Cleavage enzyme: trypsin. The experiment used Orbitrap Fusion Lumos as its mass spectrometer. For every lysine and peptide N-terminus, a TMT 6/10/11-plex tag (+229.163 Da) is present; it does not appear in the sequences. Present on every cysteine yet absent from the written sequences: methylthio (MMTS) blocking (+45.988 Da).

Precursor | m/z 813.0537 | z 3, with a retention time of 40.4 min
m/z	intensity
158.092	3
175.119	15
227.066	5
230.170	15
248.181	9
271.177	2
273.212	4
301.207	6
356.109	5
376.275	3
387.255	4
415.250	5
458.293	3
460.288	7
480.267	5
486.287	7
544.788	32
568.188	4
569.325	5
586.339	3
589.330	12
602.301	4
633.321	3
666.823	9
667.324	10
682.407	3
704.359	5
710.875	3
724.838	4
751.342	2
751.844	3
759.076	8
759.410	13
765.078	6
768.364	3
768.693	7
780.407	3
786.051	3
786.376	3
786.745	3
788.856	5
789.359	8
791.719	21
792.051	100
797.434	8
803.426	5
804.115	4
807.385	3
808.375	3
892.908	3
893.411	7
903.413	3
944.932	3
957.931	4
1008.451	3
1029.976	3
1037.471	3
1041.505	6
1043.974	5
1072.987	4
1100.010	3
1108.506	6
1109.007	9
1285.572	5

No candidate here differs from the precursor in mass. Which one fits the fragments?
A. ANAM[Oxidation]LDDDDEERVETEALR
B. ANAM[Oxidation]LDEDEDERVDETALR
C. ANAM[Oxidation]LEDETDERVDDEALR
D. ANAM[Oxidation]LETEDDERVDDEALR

Answer: B
b and y ions matched: 7 for A, 14 for B, 5 for C and 5 for D.

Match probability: 99%
What each peak is:
y9++: 544.79
parent-CH4SO+++: 791.72
cleaved tag: 230.17
y1+: 175.12
y5+: 589.33
y11++ 13C: 667.32
y11++: 666.82
y13++ 13C: 789.36
b6-CH4SO+: 797.43
y4+: 460.29
b3+: 486.29
b8-CH4SO+: 1041.51
b1+: 301.21
y13++: 788.86
y7+: 803.43
b4-CH4SO+: 569.33
b2+: 415.25
y6+: 704.36
b10-CH4SO+: 1285.57
y8++: 480.27
a1+: 273.21
a2+: 387.26
y10++: 602.30
b4+: 633.32
a3+: 458.29
b5-CH4SO+: 682.41
y1-NH3+: 158.09
y2-NH3+: 271.18